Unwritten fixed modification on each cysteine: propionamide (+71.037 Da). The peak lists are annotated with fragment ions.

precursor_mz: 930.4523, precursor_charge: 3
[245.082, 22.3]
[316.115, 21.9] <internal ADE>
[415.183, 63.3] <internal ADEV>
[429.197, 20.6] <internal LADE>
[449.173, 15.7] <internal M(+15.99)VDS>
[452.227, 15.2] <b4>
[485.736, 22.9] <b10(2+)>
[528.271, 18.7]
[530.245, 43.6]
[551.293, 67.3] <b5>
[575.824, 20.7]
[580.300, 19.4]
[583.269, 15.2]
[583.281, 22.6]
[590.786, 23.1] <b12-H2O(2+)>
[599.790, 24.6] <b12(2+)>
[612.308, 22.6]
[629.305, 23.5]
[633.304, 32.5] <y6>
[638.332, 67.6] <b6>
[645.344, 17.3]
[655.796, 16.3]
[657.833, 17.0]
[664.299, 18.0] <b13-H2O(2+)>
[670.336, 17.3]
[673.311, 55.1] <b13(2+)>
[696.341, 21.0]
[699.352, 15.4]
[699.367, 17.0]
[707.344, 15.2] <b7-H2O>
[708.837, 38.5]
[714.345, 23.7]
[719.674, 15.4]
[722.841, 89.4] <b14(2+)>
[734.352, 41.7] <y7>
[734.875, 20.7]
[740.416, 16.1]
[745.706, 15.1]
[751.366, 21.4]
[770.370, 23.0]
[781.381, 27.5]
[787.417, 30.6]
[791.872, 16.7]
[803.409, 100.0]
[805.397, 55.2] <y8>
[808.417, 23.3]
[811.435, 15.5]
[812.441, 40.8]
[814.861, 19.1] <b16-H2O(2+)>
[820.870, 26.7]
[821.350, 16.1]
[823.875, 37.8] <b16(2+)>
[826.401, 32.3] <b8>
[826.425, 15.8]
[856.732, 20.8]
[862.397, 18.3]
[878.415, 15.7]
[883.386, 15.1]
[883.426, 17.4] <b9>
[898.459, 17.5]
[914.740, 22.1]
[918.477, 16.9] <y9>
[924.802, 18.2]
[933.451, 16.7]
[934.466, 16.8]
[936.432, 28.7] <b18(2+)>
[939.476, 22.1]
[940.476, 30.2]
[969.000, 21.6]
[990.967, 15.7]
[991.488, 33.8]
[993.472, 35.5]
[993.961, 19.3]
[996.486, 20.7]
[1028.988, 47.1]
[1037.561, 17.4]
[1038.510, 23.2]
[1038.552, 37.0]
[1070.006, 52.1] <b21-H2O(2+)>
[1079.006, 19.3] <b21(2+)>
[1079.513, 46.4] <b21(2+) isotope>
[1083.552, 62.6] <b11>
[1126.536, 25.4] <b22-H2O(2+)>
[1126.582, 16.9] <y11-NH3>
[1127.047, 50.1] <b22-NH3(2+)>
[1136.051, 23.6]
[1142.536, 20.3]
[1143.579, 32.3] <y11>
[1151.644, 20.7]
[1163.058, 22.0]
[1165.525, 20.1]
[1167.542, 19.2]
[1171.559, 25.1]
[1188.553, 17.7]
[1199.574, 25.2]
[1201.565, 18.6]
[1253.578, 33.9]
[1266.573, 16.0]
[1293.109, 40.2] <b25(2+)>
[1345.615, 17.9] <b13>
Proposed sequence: HLSNVSSTGSIDM(+15.99)VDSPQLATLADEVS
How sure: 99%
PTMs: oxidation on M13; Molecular formula: C115H189N31O47S; Monoisotopic mass: 2788.3073 Da; Explained intensity: 43%; Bond coverage: 16 of 26; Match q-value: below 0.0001; Precursor neutral mass: 2788.335 Da; Cleavage: one end was not made by the enzyme; Residues whose order the peaks leave open: H1-N4, S7-T8, D15-S16, P17-Q18, L22-E25, V26-S27

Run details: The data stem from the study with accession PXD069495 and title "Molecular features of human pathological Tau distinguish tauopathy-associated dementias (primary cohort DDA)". This one is from Homo sapiens. Recorded for this sample: material: cerebral cortex; clinical group: chronic traumatic encephalopathy; extract: sarkosyl-insoluble fraction. Peptides were produced with trypsin as the protease. Spectra from timsTOF Pro.